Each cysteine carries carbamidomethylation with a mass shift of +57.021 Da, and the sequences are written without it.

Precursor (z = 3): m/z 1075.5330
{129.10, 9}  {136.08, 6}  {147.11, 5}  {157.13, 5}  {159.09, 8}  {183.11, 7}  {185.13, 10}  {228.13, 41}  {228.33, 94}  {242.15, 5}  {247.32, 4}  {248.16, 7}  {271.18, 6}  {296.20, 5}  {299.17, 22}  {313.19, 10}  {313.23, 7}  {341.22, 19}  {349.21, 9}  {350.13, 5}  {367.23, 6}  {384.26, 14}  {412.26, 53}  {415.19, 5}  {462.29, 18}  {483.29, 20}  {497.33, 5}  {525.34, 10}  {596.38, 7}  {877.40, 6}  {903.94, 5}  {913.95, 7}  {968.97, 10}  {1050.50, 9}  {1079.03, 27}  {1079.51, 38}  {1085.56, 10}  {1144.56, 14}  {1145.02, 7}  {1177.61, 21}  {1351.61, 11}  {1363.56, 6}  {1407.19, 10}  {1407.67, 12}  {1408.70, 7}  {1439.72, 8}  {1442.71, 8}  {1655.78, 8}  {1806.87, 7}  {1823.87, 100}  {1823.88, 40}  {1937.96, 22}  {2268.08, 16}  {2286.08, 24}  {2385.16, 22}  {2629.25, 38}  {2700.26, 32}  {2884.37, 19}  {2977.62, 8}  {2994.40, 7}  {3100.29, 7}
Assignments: {"y1 +K": 147.11, "y2 +T": 248.16, "y3 +T": 349.21, "y4 +L": 462.29, "y10": 1177.61, "y12 +FD": 1439.72, "y14 +SE": 1655.78, "y16 +PA": 1823.87, "y17(2+) +L": 968.97, "y18(2+) +Y": 1050.50, "y19(2+) +G": 1079.03, "y20 +E": 2286.08, "y21 +V": 2385.16, "y23 +DE": 2629.25, "y24 +A": 2700.26, "y25(2+) +L": 1407.19, "y26 +A": 2884.37, "y26(2+)": 1442.71, "b3 +GAV": 228.13, "b4 +I": 341.22, "b5 +A": 412.26, "b6 +L": 525.34, "b7 +A": 596.38, "y1-H2O": 129.10, "y16-NH3": 1806.87, "y16-NH3(2+)": 903.94, "y20-H2O": 2268.08, "a4": 313.23, "a5": 384.26, "int(IA-CO)": 157.13, "int(IA)": 185.13, "int(EGY)": 350.13, "immonium Y": 136.08}
Rank 1: GAVIALADEVEGYLPASEFDSERVEDLTTK
Posterior probability: 99%
Runners-up: none in contention
Modified residues: none
Monoisotopic mass: 3223.5772 Da
Precursor mass error: -0.0 ppm
Matched intensity: 60%
Backbone bonds with an ion: 18 of 29
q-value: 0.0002
From protein: 30S ribosomal protein S1 (rpsA, A0AAX2J4W9)
Organism: Kingella kingae
Precursor neutral mass: 3223.577 Da

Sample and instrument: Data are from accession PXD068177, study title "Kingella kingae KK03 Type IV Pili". Species of origin: Kingella kingae PYKK081. The peptides come from proteins digested with trypsin. Instrument: Orbitrap Exploris 480.